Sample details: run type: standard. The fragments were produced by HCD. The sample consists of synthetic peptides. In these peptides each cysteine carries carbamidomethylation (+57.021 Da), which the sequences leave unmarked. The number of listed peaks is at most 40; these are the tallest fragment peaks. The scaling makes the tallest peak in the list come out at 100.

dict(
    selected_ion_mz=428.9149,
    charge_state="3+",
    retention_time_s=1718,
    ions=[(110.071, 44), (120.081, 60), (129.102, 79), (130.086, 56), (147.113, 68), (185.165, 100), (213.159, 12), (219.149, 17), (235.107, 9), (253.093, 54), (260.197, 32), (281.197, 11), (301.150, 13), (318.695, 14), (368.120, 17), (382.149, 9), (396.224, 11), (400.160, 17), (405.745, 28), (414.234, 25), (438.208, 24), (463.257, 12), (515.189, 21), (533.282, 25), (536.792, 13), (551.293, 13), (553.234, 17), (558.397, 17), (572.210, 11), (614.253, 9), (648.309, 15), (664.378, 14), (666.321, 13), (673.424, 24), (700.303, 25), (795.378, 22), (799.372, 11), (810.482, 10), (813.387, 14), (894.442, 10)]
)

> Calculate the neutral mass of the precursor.
1283.723 Da = 3 × (m/z − 1.00728).

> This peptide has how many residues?
Number of residues: 11.

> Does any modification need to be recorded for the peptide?
Negative.

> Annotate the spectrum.
147.11: y1, 260.20: y2, 558.40: y5, 673.42: y6, 810.48: y7, 405.75: y7(2+), 463.26: y8(2+), 536.79: y9(2+), 213.16: b2, 129.10: y1-H2O, 130.09: y1-NH3, 894.44: b8-H2O, 185.17: a2, 253.09: internal DH, 301.15: internal DGK, 368.12: internal DHD, 400.16: internal FDH, 414.23: internal DGKI, 438.21: internal HDGK, 515.19: internal FDHD, 110.07: imm. H, 120.08: imm. F

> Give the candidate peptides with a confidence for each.
LVFDHDGKIIK
Reliability: 0.99

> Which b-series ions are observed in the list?
b2.